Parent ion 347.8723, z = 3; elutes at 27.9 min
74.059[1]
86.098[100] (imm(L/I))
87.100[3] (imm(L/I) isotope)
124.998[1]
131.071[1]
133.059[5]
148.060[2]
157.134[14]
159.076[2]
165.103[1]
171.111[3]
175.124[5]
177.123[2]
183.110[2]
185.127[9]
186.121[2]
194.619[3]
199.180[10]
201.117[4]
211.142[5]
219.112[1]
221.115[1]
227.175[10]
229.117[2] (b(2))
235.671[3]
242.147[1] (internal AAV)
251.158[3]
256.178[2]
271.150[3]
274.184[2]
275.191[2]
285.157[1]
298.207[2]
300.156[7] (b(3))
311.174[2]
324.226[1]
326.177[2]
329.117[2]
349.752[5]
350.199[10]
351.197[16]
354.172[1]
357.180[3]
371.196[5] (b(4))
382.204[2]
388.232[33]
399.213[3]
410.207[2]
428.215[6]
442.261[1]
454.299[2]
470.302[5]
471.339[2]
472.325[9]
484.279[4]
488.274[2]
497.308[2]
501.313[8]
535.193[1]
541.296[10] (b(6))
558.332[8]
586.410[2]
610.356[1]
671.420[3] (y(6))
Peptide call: DLAAAVVARR
Confidence: low, 50%
Measured neutral mass: 1040.595 Da

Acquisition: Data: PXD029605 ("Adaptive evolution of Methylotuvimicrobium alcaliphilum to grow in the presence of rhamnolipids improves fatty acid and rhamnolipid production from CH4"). Species sampled: Methylotuvimicrobium alcaliphilum 20Z. Digestion protease: trypsin. MS/MS acquired on 6550 iFunnel Q-TOF LC/MS.